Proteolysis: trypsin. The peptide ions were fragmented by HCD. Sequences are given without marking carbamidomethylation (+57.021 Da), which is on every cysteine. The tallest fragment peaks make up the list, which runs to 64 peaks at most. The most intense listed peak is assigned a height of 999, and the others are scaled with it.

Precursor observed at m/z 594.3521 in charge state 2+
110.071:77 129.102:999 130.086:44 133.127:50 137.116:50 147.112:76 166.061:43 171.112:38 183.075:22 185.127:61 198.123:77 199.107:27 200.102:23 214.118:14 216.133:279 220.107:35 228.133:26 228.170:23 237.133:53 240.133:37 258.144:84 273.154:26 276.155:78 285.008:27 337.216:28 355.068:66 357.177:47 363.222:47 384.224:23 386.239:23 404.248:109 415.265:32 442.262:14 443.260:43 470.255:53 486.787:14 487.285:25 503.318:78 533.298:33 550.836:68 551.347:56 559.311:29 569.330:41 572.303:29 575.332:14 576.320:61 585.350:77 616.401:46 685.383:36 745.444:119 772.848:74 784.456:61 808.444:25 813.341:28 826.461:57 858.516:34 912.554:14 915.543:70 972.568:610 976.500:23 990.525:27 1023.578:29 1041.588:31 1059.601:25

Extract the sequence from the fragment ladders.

The 2+ precursor at m/z 594.3521 corresponds to a neutral mass of 1186.690 Da.

y series, C-terminal end first, starting from the mass of water plus a proton (19.018):
y1 147.112: +128.094 = K
y2 276.155: +129.043 = E
y3 404.248: +128.093 = K
y4 503.318: +99.070 = V
y5 616.401: +113.083 = L/I
y6 745.444: +129.043 = E
y8 915.543: +170.099 = a gap consistent with A + V, or G + L/I
y9 972.568: +57.025 = G
Beyond the last y ion, up to the whole peptide (MH+): 215.13 = a gap consistent with K + S

Here is the b series, read from the N-terminus and starting from a proton (1.007):
b2 216.133: +215.126 = a gap consistent with K + S
b3 273.154: +57.021 = G
b5 443.260: +170.106 = a gap consistent with A + V, or G + L/I
b6 572.303: +129.043 = E
b7 685.383: +113.080 = L/I
b8 784.456: +99.073 = V
b9 912.554: +128.098 = K
b10 1041.588: +129.034 = E
Last b ion to MH+ minus water: 128.10 = K

Together the steps give <215.126>G<170.106>ELVKEK, with each open stretch written as its mass. Leu and Ile weigh the same, so both are written L.

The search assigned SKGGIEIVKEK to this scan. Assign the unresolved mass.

SK accounts for the 215.126 gap (calc. 215.127).
GI accounts for the 170.106 gap (calc. 170.106).
Total: 1186.692 Da calculated, 1186.690 Da from the precursor.

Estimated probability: 99%
Fragment ions: 147.112 y_1, 276.155 y_2, 404.248 y_3, 503.318 y_4, 616.401 y_5, 745.444 y_6, 915.543 y_8, 972.568 y_9, 486.787 y_9 2+, 550.836 y_10 2+, 216.133 b_2, 273.154 b_3, 443.260 b_5, 572.303 b_6, 685.383 b_7, 784.456 b_8, 912.554 b_9, 1041.588 b_10, 129.102 y_1-H2O, 130.086 y_1-NH3, 258.144 y_2-H2O, 386.239 y_3-H2O, 198.123 b_2-H2O, 199.107 b_2-NH3, 1023.578 b_10-H2O, 415.265 a_5, 585.350 precursor-H2O 2+, 171.112 internal-GI, 228.133 internal-GGI, 228.170 internal-VK, 357.177 internal-GGIE